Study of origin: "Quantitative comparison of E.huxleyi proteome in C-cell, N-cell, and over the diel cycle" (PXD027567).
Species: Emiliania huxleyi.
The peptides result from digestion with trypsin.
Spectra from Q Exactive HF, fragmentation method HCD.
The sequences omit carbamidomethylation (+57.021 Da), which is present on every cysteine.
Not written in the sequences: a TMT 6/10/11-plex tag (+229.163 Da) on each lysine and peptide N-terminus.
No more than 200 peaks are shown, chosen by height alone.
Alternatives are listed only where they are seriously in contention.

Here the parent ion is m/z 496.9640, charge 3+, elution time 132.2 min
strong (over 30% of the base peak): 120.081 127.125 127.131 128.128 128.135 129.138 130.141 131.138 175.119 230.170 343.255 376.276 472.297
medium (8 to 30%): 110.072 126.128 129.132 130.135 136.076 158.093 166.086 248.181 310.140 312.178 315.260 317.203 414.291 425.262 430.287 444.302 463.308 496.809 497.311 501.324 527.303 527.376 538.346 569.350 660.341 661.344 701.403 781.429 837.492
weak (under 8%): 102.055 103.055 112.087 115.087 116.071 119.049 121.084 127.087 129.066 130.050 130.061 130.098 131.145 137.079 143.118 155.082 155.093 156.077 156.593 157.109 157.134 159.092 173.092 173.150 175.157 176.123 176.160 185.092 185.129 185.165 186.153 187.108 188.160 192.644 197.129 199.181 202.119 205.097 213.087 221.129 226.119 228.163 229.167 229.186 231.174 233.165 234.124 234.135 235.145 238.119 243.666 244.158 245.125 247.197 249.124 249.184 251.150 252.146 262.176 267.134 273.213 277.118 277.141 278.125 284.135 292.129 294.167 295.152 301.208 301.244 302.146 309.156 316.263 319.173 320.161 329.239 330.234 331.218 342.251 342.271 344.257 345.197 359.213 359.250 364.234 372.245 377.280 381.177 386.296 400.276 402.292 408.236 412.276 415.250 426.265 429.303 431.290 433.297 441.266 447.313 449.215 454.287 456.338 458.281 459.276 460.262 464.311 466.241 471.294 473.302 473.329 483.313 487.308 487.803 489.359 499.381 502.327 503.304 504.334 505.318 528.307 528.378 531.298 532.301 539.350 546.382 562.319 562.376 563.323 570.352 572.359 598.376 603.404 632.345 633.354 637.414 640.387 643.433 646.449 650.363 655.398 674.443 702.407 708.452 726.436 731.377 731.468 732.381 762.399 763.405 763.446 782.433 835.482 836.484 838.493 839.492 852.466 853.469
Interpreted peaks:
ion	m/z
whole tag	230.17
reporter ion	128.13
reporter ion	130.14
reporter ion	128.14
y(1)+	175.12
reporter ion	127.13
b(2)+	472.30
reporter ion	127.13
reporter ion	129.14
b(1)+	343.26
reporter ion	131.14
reporter ion	126.13
y(1)-NH3+	158.09
y(4)+	538.35
immonium H	110.07
a(1)+	315.26
y(3)+	425.26
b(5)+	781.43
y(2)+	312.18
b(3)+	569.35
a(2)+	444.30
int. PPD	310.14
reporter ion	130.14
reporter ion	129.13
whole tag M+1	231.17
b(6)+	852.47
immonium E	102.06
b(2)+ M+1	473.30
immonium R-NH3	112.09
y(5)+	637.41
y(2)-NH3+	295.15
y(4)+ M+1	539.35
b(2)-H2O+	454.29
b(5)+ M+1	782.43
y(1)-H2O+	157.11
y(6)+	708.45
b(1)+ M+1	344.26
a(1)+ M+1	316.26
y(2)++	156.59
reporter ion	131.15
int. PPDA	381.18
y(2)-H2O+	294.17
y(3)+ M+1	426.27
int. LLH	364.23
b(6)+ M+1	853.47
b(3)+ M+1	570.35
y(1)+ M+1	176.12
y(3)-NH3+	408.24
Best match: IEPPDAVLLHR
Reliability: 0.99
PTMs: only the fixed ones | Backbone bonds with an ion: 9 of 10 | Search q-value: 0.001 | Order not shown by the fragments: P4-D5